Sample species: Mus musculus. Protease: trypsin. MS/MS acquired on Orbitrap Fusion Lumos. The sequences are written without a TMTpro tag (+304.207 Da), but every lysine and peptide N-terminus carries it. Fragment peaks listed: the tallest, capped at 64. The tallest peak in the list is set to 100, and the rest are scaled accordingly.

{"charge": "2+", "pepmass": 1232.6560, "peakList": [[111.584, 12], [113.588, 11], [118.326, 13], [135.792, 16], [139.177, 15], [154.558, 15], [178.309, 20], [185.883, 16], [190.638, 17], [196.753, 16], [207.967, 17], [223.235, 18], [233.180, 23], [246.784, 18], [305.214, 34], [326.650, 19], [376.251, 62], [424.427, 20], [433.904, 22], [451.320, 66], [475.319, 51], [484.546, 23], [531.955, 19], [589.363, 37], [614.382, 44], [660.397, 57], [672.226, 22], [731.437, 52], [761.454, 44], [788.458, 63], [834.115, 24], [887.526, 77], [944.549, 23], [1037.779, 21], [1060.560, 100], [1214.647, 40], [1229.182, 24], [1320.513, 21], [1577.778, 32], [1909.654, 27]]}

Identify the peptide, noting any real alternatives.
AVNAAGVGPFSEPSDFYK
Certainty: firm, 99%

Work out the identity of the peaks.
305.214: whole tag | 376.251: b1 | 451.320: y1 | 475.319: b2 | 589.363: b3 | 614.382: y2 | 660.397: b4 | 731.437: b5 | 761.454: y3 | 788.458: b6 | 887.526: b7 | 944.549: b8 | 1060.560: y6 | 1577.778: y11

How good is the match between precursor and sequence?
Against the calculated m/z of 1232.6538, the error is +1.8 ppm.

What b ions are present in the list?
b1, b2, b3, b4, b5, b6, b7 and b8.

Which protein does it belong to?
Titin (Ttn, A2ASS6), residues 28931 to 28948.

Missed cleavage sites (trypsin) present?
No, none.